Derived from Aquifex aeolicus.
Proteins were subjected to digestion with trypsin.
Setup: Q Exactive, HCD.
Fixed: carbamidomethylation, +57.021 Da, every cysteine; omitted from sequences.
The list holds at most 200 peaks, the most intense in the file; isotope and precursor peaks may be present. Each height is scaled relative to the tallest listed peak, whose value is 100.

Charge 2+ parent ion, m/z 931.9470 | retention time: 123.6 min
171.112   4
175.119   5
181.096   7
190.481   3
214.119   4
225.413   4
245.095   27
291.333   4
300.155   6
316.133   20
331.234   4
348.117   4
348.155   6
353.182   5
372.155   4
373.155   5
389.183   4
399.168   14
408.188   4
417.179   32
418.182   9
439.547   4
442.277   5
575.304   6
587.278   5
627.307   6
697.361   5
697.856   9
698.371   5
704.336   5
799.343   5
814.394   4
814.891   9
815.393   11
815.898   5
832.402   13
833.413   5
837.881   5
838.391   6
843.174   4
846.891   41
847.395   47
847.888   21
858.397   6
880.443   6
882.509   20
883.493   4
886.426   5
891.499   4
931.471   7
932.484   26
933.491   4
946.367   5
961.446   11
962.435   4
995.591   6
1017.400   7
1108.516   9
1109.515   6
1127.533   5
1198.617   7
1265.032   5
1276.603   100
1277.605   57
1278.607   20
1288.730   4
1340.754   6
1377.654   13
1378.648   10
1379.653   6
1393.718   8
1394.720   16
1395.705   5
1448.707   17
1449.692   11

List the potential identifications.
{"GIPM(+15.99)ATPAFEGAEEDAIK": "firm, 99%"}

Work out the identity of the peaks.
- 171.112: b2
- 245.095: internal PM(+15.99)
- 300.155: internal DAI
- 316.133: internal PM(+15.99)A
- 331.234: y3
- 348.155: internal AFE
- 417.179: internal PM(+15.99)AT
- 418.182: internal PM(+15.99)AT iso1
- 575.304: y5
- 587.278: b6
- 704.336: y6
- 814.394: y8-18
- 814.891: y16-64^2
- 815.393: y16-64^2 iso1
- 815.898: y16-64^2 iso2
- 832.402: y8
- 833.413: y8 iso1
- 837.881: y16-18^2
- 838.391: y16-18^2 iso1
- 846.891: y16^2
- 847.395: y16^2 iso1
- 961.446: y9
- 1108.516: y10
- 1109.515: y10 iso1
- 1276.603: y12
- 1277.605: y12 iso1
- 1278.607: y12 iso2
- 1377.654: y13
- 1378.648: y13 iso1
- 1379.653: y13 iso2
- 1448.707: y14

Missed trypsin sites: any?
There are none.

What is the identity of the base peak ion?
The signal at m/z 1276.603 is annotated y12: the last 12 residues (PAFEGAEEDAIK), charge 1+.

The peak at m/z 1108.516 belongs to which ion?
That peak, m/z 1108.516, is y10: the last 10 residues (FEGAEEDAIK), charge 1+.